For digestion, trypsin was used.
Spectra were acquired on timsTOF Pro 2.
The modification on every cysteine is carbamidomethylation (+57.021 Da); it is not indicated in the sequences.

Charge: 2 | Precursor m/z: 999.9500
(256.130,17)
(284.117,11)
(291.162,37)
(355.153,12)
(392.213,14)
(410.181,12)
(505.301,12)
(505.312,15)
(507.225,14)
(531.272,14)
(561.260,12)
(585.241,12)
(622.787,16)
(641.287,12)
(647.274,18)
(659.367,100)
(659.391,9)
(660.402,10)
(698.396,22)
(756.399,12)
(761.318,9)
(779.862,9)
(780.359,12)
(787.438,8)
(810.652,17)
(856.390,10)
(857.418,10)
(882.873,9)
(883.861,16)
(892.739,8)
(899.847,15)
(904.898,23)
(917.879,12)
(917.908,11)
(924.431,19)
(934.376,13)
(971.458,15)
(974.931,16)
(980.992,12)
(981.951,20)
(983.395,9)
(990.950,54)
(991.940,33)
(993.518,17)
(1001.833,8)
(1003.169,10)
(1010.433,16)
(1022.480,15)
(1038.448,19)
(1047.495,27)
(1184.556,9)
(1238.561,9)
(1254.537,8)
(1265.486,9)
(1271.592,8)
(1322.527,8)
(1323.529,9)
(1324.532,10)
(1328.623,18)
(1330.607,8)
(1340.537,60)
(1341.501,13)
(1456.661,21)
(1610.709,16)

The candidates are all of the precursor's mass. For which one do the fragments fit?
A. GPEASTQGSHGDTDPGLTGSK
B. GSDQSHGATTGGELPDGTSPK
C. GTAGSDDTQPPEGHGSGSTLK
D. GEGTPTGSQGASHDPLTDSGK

Choose A, GPEASTQGSHGDTDPGLTGSK. A count of matched b and y ions gives 11 for A, 1 for B, 2 for C and 4 for D.

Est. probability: 99%
Explained peaks: 256.130 a3; 291.162 y3; 392.213 y4; 410.181 int QGSH; 505.301 y5; 659.367 y7; 756.399 y8-H2O; 917.908 b20-H2O^2+; 971.458 y20^2+; 990.950 parent-H2O^2+; 1047.495 y11; 1184.556 y12; 1254.537 y13-NH3; 1271.592 y13; 1322.527 b14-H2O; 1323.529 b14-NH3; 1324.532 b14-NH3 13C; 1328.623 y14; 1340.537 b14; 1456.661 y15